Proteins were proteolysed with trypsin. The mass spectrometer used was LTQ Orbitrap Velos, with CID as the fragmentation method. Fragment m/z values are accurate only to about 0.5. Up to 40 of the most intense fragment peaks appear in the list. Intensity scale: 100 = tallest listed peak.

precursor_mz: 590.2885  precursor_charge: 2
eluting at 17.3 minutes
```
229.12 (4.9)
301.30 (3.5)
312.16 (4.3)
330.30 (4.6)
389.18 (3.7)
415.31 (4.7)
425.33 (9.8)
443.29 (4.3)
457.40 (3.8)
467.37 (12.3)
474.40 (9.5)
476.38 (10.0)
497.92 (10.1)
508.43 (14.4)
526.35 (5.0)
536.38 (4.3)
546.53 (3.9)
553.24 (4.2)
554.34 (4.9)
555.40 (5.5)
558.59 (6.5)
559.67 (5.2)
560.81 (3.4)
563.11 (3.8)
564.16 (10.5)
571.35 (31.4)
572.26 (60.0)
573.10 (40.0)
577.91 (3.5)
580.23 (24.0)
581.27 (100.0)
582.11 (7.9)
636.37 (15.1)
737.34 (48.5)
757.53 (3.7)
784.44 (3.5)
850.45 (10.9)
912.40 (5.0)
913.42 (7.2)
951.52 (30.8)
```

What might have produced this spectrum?
VETITQEM[Oxidation]GR
Est. probability: 0.99

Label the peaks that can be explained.
- b2, 229.12
- b3-18, 312.16
- b3, 330.30
- a4, 415.31
- b4-18, 425.33
- b4, 443.29
- y8-18^2+, 467.37
- y8^2+, 476.38
- y4, 508.43
- b5-18, 526.35
- precursor-18^2+, 581.27
- y5, 636.37
- y6, 737.34
- b7-17, 784.44
- y7, 850.45
- y8, 951.52

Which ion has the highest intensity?
Ion precursor-18^2+ is the peak at m/z 581.27: the whole peptide after loss of water.